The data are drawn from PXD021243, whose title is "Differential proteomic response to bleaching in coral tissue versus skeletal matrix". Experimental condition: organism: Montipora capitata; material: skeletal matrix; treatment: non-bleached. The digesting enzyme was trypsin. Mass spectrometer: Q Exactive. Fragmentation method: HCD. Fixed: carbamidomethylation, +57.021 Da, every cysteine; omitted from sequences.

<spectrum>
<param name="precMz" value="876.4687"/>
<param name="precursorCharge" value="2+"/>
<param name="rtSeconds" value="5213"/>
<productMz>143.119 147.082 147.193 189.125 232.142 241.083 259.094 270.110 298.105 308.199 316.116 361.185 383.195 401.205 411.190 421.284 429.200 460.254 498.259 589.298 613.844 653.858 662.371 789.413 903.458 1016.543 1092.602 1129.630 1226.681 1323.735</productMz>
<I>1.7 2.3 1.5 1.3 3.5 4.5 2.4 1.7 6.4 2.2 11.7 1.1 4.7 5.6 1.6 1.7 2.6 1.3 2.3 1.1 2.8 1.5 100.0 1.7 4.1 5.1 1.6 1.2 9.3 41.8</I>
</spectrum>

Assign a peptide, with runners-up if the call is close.
1) EEGLPPILNSLEVEGR (prob. 99%)

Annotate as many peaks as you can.
- 232.142: y2
- 241.083: b2-H2O
- 259.094: b2
- 298.105: b3-H2O
- 308.199: LPP internal
- 316.116: b3
- 361.185: y3
- 401.205: a4
- 411.190: b4-H2O
- 421.284: LPPI internal
- 429.200: b4
- 460.254: y4
- 589.298: y5
- 613.844: y11^2+
- 653.858: y12-NH3^2+
- 662.371: y12^2+
- 789.413: y7
- 903.458: y8
- 1016.543: y9
- 1129.630: y10
- 1226.681: y11
- 1323.735: y12

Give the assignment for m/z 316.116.
What appears at m/z 316.116 is b3, namely the first 3 residues (EEG), charge 1+.

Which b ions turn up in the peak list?
b2, b3 and b4.

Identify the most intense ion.
The ion y12^2+ accounts for m/z 662.371: the last 12 residues (PPILNSLEVEGR), charge 2+.